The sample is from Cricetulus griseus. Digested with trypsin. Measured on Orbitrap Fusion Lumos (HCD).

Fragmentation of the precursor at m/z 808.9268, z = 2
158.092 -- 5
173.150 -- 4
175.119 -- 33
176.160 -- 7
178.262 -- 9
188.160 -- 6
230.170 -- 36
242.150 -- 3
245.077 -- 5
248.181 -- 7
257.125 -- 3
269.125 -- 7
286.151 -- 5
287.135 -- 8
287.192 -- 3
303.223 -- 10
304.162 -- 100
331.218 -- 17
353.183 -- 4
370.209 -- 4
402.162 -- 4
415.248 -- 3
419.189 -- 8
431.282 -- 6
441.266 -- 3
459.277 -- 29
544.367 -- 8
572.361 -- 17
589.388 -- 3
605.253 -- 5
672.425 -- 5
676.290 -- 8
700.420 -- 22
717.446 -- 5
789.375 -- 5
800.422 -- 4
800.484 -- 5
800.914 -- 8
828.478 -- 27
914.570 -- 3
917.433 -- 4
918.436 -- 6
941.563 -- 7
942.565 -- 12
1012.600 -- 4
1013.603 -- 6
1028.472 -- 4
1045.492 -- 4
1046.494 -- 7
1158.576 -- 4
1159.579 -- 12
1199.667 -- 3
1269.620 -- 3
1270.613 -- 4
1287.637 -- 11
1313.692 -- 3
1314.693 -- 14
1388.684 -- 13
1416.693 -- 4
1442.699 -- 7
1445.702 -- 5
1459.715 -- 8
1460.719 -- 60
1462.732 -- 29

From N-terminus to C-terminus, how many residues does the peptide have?
Its length is 12 residues.

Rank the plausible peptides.
(+229.16)-TQLQQIAGEDER - 0.99

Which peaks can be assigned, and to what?
| m/z | ion |
|---|---|
| 304.162 | y2 |
| 230.170 | tag ion |
| 175.119 | y1 |
| 459.277 | b2 |
| 828.478 | b5 |
| 700.420 | b4 |
| 331.218 | b1 |
| 572.361 | b3 |
| 303.223 | a1 |
| 287.135 | y2-NH3 |
| 419.189 | y3 |
| 676.290 | y6 |
| 544.367 | a3 |
| 941.563 | b6 |
| 431.282 | a2 |
| 800.484 | a5 |
| 158.092 | y1-NH3 |
| 789.375 | y7 |
| 286.151 | y2-H2O |
| 245.077 | int ED |
| 605.253 | y5 |
| 672.425 | a4 |
| 370.209 | int QLQ |
| 917.433 | y8 |
| 402.162 | y3-NH3 |
| 1045.492 | y9 |
| 1028.472 | y9-NH3 |
| 1158.576 | y10 |
| 1012.600 | b7 |
| 441.266 | b2-H2O |
| 257.125 | int QQ |
| 242.150 | int QL |
| 1313.692 | b10 |

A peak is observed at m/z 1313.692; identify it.
Ion: b10. m/z: 1313.692. Corresponds to the first 10 residues (TQLQQIAGED), charge 1+.

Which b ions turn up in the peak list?
b1, b2, b3, b4, b5, b6, b7 and b10.

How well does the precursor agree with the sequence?
From the calculated m/z, 808.9257, an error of +1.4 ppm follows.

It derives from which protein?
Collagen alpha-5(VI) chain (I79_003253, G3GZJ0), residues 2145 to 2156; it is shared, with other genes numbering 3.